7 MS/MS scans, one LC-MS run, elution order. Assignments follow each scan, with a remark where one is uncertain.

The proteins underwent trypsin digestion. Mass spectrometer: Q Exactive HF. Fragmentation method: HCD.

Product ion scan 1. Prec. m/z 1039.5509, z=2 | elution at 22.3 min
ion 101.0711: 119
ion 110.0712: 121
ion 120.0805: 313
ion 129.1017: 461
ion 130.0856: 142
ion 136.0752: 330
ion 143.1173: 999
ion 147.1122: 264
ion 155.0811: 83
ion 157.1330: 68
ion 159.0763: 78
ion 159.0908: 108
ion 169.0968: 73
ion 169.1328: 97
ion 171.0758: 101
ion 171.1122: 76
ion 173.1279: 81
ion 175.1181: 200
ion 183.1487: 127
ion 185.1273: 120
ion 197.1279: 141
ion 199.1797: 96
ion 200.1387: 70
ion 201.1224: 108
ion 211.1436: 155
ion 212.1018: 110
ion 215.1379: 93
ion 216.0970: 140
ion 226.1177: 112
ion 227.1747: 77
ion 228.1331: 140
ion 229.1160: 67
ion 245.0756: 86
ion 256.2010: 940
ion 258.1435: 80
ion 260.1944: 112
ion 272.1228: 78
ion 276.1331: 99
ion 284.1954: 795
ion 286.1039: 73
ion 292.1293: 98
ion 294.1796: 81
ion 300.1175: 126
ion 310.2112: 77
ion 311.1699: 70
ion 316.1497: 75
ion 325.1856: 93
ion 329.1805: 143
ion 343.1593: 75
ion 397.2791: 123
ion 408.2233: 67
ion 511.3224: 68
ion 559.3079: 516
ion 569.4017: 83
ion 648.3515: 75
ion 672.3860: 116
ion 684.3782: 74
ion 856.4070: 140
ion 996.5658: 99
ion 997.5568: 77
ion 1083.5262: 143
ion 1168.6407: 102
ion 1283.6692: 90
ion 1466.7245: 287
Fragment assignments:
mz,ion
147.1122,y1+ +K
294.1796,y2+ +F
408.2233,y3+ +N
1466.7245,y14+
171.1122,b1+ +(+57.02)-I
284.1954,b2+ +L
397.2791,b3+ +I
511.3224,b4+ +N
129.1017,y1-H2O+
130.0856,y1-NH3+
143.1173,a1+
256.2010,a2+
159.0763,internal AS
169.0968,internal PA
199.1797,internal LI-CO
200.1387,internal IN-CO
201.1224,internal DL-CO
216.0970,internal NT
227.1747,internal LI
228.1331,internal IN
229.1160,internal DL
311.1699,internal INT-H2O
329.1805,internal INT
343.1593,internal GIGD
101.0711,Q immonium
120.0805,F immonium
136.0752,Y immonium
Sequence: (+57.02)-ILINTPASQGGIGDLYNFK
Posterior probability: 85%
Error: +1.4 ppm

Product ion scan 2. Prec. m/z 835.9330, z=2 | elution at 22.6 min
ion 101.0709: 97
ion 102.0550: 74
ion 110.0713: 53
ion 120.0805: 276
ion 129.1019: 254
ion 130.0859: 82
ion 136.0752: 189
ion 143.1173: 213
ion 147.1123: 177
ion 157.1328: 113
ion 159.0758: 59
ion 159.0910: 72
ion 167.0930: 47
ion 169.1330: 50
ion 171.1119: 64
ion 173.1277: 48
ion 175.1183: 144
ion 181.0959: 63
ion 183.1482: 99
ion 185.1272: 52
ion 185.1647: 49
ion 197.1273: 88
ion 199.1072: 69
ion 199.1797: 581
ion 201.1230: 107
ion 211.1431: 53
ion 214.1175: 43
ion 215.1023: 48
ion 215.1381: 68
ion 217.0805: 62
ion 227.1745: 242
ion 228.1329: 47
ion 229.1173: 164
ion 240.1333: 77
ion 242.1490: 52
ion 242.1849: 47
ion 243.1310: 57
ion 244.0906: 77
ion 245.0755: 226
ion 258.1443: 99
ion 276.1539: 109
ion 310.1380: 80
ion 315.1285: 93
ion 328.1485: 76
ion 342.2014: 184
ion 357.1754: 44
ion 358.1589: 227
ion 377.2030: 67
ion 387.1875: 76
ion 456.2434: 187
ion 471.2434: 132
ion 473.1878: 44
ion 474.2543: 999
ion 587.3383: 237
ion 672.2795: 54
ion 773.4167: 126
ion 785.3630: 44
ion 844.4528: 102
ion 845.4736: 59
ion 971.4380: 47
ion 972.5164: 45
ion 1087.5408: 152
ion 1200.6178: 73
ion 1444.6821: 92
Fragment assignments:
mz,ion
147.1123,y1+ +K
276.1539,y2+ +E
377.2030,y3+ +T
474.2543,y4+ +P
587.3383,y5+ +L
773.4167,y6+ +W
844.4528,y7+ +A
972.5164,y8+ +Q
1087.5408,y9+ +D
1200.6178,y10+ +L
1444.6821,y12+ +DE
227.1745,b2+ +IL
342.2014,b3+ +D
471.2434,b4+ +E
129.1019,y1-H2O+
130.0859,y1-NH3+
258.1443,y2-H2O+
456.2434,y4-H2O+
199.1797,a2+
171.1119,internal PT-CO
181.0959,internal PT-H2O
183.1482,internal LP-CO
199.1072,internal PT
201.1230,internal LD-CO
211.1431,internal LP
215.1381,internal EL-CO
217.0805,internal DE-CO
229.1173,internal LD
243.1310,internal EL
244.0906,internal DQ
245.0755,internal DE
310.1380,internal PTE-H2O
315.1285,internal DQA
328.1485,internal PTE
357.1754,internal LDQ
358.1589,internal LDE
473.1878,internal DELD
101.0709,Q immonium
102.0550,E immonium
159.0910,W immonium
Sequence: ILDELDQAWLPTEK
Posterior probability: 99%
Error: -2.9 ppm | Specificity: one end was not made by the enzyme

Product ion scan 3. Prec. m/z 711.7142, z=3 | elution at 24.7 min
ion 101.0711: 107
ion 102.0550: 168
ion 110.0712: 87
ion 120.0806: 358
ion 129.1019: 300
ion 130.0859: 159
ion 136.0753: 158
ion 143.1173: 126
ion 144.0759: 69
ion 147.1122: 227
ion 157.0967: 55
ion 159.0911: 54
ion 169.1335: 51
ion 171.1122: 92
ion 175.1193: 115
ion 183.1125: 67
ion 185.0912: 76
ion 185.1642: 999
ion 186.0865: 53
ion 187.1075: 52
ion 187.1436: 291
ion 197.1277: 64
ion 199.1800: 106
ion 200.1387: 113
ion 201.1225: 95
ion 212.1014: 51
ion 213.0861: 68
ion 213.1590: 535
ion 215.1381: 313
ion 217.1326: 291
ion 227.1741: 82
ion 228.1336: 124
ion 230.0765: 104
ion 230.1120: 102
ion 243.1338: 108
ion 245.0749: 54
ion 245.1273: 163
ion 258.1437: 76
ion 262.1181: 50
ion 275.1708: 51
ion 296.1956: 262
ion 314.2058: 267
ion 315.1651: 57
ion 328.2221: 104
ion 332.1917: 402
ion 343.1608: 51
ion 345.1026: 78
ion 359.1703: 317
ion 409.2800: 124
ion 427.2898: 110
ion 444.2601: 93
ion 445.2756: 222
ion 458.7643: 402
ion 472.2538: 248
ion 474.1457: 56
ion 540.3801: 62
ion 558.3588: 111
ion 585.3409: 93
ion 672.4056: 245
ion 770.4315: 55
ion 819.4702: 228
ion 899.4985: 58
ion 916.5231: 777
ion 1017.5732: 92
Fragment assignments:
mz,ion
147.1122,y1+ +K
275.1708,y2+ +Q
332.1917,y3+ +G
445.2756,y4+ +I
558.3588,y5+ +L
672.4056,y6+ +N
819.4702,y7+ +F
916.5231,y8+ +P
458.7643,y8++
1017.5732,y9+ +T
213.1590,b2+ +LV
314.2058,b3+ +T
427.2898,b4+ +L
129.1019,y1-H2O+
130.0859,y1-NH3+
258.1437,y2-NH3+
315.1651,y3-NH3+
899.4985,y8-NH3+
296.1956,b3-H2O+
409.2800,b4-H2O+
185.1642,a2+
143.1173,internal IG-CO
171.1122,internal IG
183.1125,internal VT-H2O
186.0865,internal GQ
187.1436,internal TL-CO
197.1277,internal TL-H2O
199.1800,internal LL-CO
200.1387,internal LN-CO
201.1225,internal VT
215.1381,internal TL
217.1326,internal PF-CO
227.1741,internal LL
228.1336,internal LN
230.0765,internal ND
245.0749,internal DE
245.1273,internal PF
262.1181,internal FN
328.2221,internal TLL
343.1608,internal LND
345.1026,internal NDD
359.1703,internal PFN
472.2538,internal PFNL
474.1457,internal NDDE
585.3409,internal PFNLI
101.0711,Q immonium
102.0550,E immonium
120.0806,F immonium
Sequence: LVTLLNDDETTPFNLIGQK with an M+2 precursor
Posterior probability: 95%

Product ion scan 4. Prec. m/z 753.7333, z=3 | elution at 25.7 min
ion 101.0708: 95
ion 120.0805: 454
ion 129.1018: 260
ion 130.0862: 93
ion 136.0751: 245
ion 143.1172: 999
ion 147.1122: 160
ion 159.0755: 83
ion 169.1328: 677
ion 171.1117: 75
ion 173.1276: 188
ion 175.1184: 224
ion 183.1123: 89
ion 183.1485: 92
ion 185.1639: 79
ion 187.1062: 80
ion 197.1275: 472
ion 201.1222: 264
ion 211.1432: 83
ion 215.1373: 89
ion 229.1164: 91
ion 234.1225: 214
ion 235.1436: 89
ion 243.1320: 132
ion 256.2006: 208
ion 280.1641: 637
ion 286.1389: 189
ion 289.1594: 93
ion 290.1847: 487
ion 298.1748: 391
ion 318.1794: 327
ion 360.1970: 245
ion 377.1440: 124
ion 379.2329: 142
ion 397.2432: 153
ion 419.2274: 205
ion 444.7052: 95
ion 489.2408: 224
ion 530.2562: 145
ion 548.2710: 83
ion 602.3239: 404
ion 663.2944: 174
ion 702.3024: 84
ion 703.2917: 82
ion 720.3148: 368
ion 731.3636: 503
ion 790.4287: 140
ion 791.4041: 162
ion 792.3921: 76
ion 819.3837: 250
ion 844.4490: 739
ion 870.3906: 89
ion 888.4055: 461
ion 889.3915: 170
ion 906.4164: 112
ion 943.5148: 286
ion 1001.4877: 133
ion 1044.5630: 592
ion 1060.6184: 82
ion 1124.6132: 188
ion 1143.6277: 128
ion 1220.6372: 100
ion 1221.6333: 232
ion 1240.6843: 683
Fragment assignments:
mz,ion
175.1184,y1+ +R
289.1594,y2+ +N
360.1970,y3+ +A
489.2408,y4+ +E
602.3239,y5+ +I
731.3636,y6+ +E
844.4490,y7+ +I
943.5148,y8+ +V
1044.5630,y9+ +T
1143.6277,y10+ +V
1240.6843,y11+ +P
171.1117,b1+ +(+57.02)-I
318.1794,b2+ +F
419.2274,b3+ +T
548.2710,b4+ +E
663.2944,b5+ +D
720.3148,b6+ +G
819.3837,b7+ +V
906.4164,b8+ +S
790.4287,y15-NH3++
530.2562,b4-H2O+
702.3024,b6-H2O+
888.4055,b8-H2O+
1001.4877,b9-H2O+
143.1172,a1+
290.1847,a2+
169.1328,internal PV-CO
173.1276,internal SI-CO
183.1123,internal SI-H2O
183.1485,internal IP-CO
187.1062,internal VS
197.1275,internal PV
201.1222,internal SI
211.1432,internal IP
215.1373,internal IE-CO
243.1320,internal IE
280.1641,internal SIP-H2O
298.1748,internal SIP
397.2432,internal VSIP
120.0805,F immonium
Sequence: (+57.02)-IFTEDGVSIPVTVIEIEANR
Posterior probability: 85%
Error: -0.6 ppm

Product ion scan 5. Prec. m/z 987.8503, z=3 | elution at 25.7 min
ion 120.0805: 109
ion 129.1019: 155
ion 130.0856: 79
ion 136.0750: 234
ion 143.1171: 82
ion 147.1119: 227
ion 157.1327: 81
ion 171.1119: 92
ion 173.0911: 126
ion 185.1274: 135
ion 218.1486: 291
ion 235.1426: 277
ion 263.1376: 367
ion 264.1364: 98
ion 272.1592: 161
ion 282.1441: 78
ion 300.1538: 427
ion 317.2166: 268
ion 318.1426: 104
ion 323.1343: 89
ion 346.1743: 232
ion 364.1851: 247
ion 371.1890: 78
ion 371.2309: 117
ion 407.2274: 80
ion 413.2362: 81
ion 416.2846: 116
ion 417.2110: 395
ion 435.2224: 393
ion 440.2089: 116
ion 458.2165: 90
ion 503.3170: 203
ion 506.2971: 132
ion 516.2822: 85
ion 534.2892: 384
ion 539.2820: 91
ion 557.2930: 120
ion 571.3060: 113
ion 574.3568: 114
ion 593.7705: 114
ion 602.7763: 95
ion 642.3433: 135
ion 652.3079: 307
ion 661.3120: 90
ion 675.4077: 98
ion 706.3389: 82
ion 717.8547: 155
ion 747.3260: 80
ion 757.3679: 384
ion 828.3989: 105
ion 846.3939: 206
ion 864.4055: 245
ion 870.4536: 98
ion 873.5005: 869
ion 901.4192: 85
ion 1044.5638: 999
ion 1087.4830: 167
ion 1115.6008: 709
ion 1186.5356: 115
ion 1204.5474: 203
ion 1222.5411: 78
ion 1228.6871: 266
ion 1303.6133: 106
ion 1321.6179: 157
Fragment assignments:
mz,ion
147.1119,y1+ +K
218.1486,y2+ +A
317.2166,y3+ +V
416.2846,y4+ +V
503.3170,y5+ +S
574.3568,y6+ +A
873.5005,y9+ +PTT
1044.5638,y11+ +GN
1115.6008,y12+ +A
1228.6871,y13+ +L
263.1376,b2+ +VY
364.1851,b3+ +T
435.2224,b4+ +A
534.2892,b5+ +V
706.3389,b7+ +N(+0.98)G
864.4055,b9+ +SA
1321.6179,b14+
129.1019,y1-H2O+
130.0856,y1-NH3+
346.1743,b3-H2O+
417.2110,b4-H2O+
516.2822,b5-H2O+
846.3939,b9-H2O+
1204.5474,b13-H2O+
1303.6133,b14-H2O+
235.1426,a2+
407.2274,a4+
506.2971,a5+
143.1171,internal AV-CO
157.1327,internal LA-CO
171.1119,internal AV
173.0911,internal TA
185.1274,internal LA
272.1592,internal TAV
300.1538,internal LAD
371.1890,internal PTTA
413.2362,internal LADL
557.2930,internal PTTASV
571.3060,internal PSSSVL
136.0750,Y immonium
Sequence: VYTAVN(+0.98)GSAPSSSVLADLLAGNPTTASVVAK
Posterior probability: 95%
Error: -1.7 ppm

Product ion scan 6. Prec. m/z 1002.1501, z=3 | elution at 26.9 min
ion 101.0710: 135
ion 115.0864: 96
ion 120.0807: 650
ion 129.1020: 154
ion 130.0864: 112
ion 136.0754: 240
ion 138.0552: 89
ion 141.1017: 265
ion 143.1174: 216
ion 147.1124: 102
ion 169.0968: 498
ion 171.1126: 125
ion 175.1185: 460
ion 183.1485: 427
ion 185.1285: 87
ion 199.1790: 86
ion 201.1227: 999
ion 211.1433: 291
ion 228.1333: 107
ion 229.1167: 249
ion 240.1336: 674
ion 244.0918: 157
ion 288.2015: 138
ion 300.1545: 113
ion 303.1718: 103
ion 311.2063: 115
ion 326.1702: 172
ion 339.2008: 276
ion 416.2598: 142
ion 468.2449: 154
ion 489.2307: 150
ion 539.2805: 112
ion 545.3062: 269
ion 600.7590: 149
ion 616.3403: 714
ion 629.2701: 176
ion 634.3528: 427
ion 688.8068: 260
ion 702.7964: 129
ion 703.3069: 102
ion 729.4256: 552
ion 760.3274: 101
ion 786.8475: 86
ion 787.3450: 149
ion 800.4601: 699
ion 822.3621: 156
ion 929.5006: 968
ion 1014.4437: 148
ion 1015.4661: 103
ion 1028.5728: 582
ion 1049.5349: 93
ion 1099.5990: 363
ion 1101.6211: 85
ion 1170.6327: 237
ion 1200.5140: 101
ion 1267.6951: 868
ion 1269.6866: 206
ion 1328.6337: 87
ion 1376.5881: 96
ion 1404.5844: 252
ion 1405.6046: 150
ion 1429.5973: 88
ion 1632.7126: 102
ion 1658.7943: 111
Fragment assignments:
mz,ion
175.1185,y1+ +R
288.2015,y2+ +I
416.2598,y3+ +Q
545.3062,y4+ +E
616.3403,y5+ +A
729.4256,y6+ +I
800.4601,y7+ +A
929.5006,y8+ +E
1028.5728,y9+ +V
229.1167,b2+ +DI
326.1702,b3+ +P
201.1227,a2+
141.1017,internal PA-CO
169.0968,internal PA
183.1485,internal IP-CO
185.1285,internal AI
211.1433,internal IP
300.1545,internal VEA
489.2307,internal PLYD
101.0710,Q immonium
120.0807,F immonium
136.0754,Y immonium
Sequence: DIPLYDADVQ(+0.98)QEEGFPASVEAIAEQIR
Posterior probability: 40%
Other candidates: DIPLYDADVQQ(+0.98)EEGFPASVEAIAEQIR, probability 35%; DIPLYDADVQQEEGFPASVEAIAEQIR with an M+1 precursor, probability 10%

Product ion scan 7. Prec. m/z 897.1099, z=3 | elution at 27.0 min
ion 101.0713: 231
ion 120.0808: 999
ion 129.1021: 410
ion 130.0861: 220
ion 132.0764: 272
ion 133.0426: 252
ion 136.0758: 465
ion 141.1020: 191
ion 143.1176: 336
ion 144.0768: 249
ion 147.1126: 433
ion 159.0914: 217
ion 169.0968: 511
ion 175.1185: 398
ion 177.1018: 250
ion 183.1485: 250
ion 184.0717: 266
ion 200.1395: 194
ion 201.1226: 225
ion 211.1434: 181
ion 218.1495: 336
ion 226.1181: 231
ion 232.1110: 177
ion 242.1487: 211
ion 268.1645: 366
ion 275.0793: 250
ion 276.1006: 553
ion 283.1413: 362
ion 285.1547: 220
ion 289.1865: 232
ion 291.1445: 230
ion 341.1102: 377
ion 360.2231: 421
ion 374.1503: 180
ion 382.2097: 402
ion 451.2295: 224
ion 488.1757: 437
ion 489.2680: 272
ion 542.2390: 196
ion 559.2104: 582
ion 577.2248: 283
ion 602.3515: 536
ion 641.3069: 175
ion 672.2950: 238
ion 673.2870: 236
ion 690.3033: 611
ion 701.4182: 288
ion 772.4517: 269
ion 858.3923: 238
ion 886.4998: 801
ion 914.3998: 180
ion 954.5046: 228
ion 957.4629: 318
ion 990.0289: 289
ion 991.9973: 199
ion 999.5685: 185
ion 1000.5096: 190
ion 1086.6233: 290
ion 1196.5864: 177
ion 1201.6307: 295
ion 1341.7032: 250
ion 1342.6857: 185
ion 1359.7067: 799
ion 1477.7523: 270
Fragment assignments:
mz,ion
147.1126,y1+ +K
218.1495,y2+ +A
289.1865,y3+ +A
360.2231,y4+ +A
489.2680,y5+ +E
602.3515,y6+ +L
701.4182,y7+ +V
772.4517,y8+ +A
886.4998,y9+ +N
999.5685,y10+ +I
1086.6233,y11+ +S
1201.6307,y12+ +D
1359.7067,y14+ +GT
1000.5096,y20++
577.2248,b5+
690.3033,b6+ +L
858.3923,b8+ +PA
957.4629,b9+ +V
129.1021,y1-H2O+
130.0861,y1-NH3+
200.1395,y2-H2O+
201.1226,y2-NH3+
1341.7032,y14-H2O+
1342.6857,y14-NH3+
991.9973,y20-NH3++
341.1102,b3-H2O+
488.1757,b4-H2O+
559.2104,b5-H2O+
672.2950,b6-H2O+
673.2870,b6-NH3+
141.1020,internal PA-CO
169.0968,internal PA
183.1485,internal LP-CO
211.1434,internal LP
268.1645,internal PAV
275.0793,internal NC(+57.02)
285.1547,internal AVN
374.1503,internal VNC(+57.02)
382.2097,internal PAVN
542.2390,internal PAVNC(+57.02)
641.3069,internal PAVNC(+57.02)V
120.0808,F immonium
133.0426,C(cam) immonium
Sequence: EN(+0.98)NFALPAVNC(+57.02)VGTDSINAVLEAAAK
Posterior probability: 55%
Other candidates: ENN(+0.98)FALPAVNC(+57.02)VGTDSINAVLEAAAK, probability 45%